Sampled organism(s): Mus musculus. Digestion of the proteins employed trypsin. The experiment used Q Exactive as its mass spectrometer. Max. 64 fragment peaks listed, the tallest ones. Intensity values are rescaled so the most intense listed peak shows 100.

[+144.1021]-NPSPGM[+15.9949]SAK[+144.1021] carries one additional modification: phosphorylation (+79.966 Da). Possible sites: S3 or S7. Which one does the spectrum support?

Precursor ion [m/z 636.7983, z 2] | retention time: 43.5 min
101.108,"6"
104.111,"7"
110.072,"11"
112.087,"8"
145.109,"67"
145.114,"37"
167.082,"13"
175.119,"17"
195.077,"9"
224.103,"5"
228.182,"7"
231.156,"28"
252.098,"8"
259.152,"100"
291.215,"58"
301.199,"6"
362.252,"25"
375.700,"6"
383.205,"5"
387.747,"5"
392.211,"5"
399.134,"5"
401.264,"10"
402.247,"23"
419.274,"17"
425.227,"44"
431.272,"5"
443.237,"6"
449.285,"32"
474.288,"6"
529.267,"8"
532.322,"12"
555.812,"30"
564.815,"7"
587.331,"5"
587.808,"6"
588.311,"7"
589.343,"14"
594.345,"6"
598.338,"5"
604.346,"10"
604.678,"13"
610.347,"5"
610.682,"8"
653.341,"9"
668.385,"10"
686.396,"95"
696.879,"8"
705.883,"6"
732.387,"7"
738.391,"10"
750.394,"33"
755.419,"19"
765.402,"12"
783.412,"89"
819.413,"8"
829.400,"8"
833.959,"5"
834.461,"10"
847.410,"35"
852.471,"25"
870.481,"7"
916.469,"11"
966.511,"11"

The modification sits at S3, so the peptide is [+144.1021]-NPS[+79.9663]PGM[+15.9949]SAK[+144.1021]. There is a fit between y3 at 449.285, y5 at 653.341 and y6 at 750.394 and S3, and none between y3 at 449.285, y5 at 653.341 and y6 at 750.394 and S7.

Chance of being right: 99%
Ions assigned:
| m/z | ion |
|---|---|
| 291.22 | y1 |
| 362.25 | y2 |
| 449.29 | y3 |
| 653.34 | y5 |
| 750.39 | y6 |
| 375.70 | y6(2+) |
| 259.15 | b1 |
| 431.27 | y3-H2O |
| 532.32 | y4-CH4SO |
| 589.34 | y5-CH4SO |
| 686.40 | y6-CH4SO |
| 732.39 | y6-H2O |
| 819.41 | y7-H3PO4 |
| 916.47 | y8-H3PO4 |
| 425.23 | b3-H3PO4 |
| 231.16 | a1 |
| 587.81 | precursor-H3PO4(2+) |
| 145.11 | tag ion |
| 588.31 | precursor-H3PO4(2+) M+1 |